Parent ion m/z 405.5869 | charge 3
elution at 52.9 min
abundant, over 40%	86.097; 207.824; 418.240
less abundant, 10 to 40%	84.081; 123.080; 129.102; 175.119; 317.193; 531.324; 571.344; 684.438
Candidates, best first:
- KVTLELLTAAR - confident, 99%
Theoretical neutral mass: 1213.7394 Da | Explained intensity: 77% | Protein match: Electron transfer flavoprotein alpha subunit (RAM_08405, A0A9R0NT91) | Taxon: Amycolatopsis mediterranei | Observed mass: 1213.739 Da
Interpreted peaks:
84.081: imm. K-NH3
86.097: imm. L/I
175.119: y1
317.193: y3
418.240: y4
531.324: y5
571.344: b5

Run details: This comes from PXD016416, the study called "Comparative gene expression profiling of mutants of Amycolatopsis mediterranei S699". The sample was taken from Amycolatopsis mediterranei S699. Sample conditions: material: cells. Protein cleavage by trypsin. Instrument: Q Exactive.